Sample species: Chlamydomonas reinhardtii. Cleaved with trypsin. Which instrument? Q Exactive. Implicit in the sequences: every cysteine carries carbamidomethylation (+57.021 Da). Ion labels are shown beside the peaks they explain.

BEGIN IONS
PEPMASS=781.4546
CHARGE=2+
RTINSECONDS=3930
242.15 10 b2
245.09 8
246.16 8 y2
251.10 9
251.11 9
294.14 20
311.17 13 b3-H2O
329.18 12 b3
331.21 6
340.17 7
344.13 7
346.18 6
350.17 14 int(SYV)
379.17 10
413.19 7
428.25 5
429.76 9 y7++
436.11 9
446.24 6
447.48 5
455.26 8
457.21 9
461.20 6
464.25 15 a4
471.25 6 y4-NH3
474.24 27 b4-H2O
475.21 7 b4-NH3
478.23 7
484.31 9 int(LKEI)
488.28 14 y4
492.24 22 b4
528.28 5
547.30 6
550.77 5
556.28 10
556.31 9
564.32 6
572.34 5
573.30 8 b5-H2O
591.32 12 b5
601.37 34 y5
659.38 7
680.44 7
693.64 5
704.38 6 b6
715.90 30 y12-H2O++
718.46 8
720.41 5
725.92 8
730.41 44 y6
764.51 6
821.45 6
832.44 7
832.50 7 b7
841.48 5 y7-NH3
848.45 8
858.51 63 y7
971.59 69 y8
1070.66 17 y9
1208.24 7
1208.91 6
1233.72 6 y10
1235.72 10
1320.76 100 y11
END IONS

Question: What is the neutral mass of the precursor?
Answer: First m/z − 1.00728, then × 2: 1560.895 Da.

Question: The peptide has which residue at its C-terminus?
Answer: Residue: arginine (R).

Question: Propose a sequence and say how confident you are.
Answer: LQSYVLKEILEAR
ID confidence: almost certain, 99%

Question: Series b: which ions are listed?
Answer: b2, b3, b4, b5, b6 and b7.

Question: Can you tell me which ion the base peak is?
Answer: The signal at m/z 1320.76 corresponds to y11, namely the last 11 residues (SYVLKEILEAR), charge 1+.

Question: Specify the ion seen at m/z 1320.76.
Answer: Peak m/z 1320.76 -> y11: the last 11 residues (SYVLKEILEAR), charge 1+.